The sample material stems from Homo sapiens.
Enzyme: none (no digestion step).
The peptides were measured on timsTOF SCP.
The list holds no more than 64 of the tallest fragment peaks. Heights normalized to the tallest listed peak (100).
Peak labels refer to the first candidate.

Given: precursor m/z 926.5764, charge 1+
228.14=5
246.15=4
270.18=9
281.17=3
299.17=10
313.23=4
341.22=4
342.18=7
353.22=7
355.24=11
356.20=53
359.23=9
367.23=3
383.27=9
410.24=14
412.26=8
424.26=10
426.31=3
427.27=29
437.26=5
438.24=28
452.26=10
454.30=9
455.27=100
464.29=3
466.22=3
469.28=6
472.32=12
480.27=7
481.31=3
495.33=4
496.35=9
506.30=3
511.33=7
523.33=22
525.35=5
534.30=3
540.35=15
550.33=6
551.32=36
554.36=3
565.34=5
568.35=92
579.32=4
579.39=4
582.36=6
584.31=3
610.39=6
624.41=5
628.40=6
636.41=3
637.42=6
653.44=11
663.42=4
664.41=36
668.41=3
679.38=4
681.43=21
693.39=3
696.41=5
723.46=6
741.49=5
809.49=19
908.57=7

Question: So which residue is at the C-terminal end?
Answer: Valine (V).

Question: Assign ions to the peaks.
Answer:
* 246.15 = y2+ +QV
* 359.23 = y3+ +L
* 472.32 = y4+ +I
* 628.40 = y6+ +GV
* 741.49 = y7+ +L
* 299.17 = b3+ +NAL
* 356.20 = b4+ +G
* 455.27 = b5+ +V
* 568.35 = b6+ +I
* 681.43 = b7+ +L
* 809.49 = b8+ +Q
* 228.14 = y2-H2O+
* 341.22 = y3-H2O+
* 454.30 = y4-H2O+
* 554.36 = y5-NH3+
* 437.26 = b5-H2O+
* 438.24 = b5-NH3+
* 550.33 = b6-H2O+
* 551.32 = b6-NH3+
* 663.42 = b7-H2O+
* 664.41 = b7-NH3+
* 427.27 = a5+
* 540.35 = a6+
* 653.44 = a7+
* 908.57 = precursor-H2O+
* 270.18 = internal-LGV
* 383.27 = internal-LGVI

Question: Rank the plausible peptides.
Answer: NALGVILQV
Estimated probability: 0.99
Also possible: none

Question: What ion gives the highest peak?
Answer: The ion b5+ accounts for m/z 455.27: the first 5 residues (NALGV), charge 1+.

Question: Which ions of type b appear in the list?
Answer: b3, b4, b5, b6, b7 and b8.

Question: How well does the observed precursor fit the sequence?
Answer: The calculated m/z equals 926.5669; accordingly, the error equals +10.2 ppm.